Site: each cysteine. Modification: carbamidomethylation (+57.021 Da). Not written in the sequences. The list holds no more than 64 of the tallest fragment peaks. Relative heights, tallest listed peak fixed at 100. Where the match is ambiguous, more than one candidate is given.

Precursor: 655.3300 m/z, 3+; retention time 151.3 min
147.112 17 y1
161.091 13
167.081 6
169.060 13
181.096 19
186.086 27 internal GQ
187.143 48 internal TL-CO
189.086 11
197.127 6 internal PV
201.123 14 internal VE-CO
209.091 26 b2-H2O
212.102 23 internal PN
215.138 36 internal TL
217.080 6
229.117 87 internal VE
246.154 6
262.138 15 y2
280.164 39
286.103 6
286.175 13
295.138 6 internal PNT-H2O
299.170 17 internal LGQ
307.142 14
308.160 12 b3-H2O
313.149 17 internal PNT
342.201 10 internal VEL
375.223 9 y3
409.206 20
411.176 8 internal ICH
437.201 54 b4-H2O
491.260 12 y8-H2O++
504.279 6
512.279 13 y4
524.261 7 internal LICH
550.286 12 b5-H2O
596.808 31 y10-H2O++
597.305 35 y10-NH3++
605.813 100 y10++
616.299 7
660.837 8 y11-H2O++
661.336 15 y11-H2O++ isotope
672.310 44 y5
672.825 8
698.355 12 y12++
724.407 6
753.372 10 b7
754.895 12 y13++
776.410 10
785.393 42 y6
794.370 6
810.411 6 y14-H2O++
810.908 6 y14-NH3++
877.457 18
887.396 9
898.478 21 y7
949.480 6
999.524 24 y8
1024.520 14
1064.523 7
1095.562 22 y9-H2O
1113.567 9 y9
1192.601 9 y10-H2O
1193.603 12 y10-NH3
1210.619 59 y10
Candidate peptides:
- EPVELGQPNTLICHIDK at M+1 [probable, 90%]
PTMs: only the fixed ones | Chemical formula: C85H139N23O28S | Theoretical neutral mass: 1961.9881 Da | Share of listed intensity explained: 78% | Bond coverage: 12 of 16 | Species: Homo sapiens | Precursor neutral mass: 1962.968 Da (M+1 peak)

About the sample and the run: Organism: Homo sapiens. Conditions of this sample: material: glioblastoma cell line cells. Fragmentation = HCD.